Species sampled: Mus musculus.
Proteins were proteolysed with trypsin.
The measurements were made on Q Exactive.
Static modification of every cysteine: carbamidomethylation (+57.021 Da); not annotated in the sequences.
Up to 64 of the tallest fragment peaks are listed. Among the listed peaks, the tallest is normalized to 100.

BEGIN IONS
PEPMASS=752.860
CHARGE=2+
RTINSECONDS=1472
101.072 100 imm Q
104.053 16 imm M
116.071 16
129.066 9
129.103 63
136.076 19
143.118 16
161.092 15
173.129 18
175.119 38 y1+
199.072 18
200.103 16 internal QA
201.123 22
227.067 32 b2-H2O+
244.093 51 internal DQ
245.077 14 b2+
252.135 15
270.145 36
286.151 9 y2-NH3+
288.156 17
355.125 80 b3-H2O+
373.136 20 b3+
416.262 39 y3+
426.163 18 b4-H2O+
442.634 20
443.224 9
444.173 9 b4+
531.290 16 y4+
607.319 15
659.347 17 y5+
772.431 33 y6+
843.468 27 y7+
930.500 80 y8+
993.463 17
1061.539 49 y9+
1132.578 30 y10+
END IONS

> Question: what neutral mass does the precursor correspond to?
Neutral mass: 1503.705 Da; formula: (m/z − 1.00728) × 2.

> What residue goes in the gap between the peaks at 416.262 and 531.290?
With a residue mass of 115.027, aspartate (D) matches the gap of 115.028.

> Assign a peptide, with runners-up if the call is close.
EDQAMSAIQDLQR - secure, 99%

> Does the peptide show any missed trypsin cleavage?
None were missed.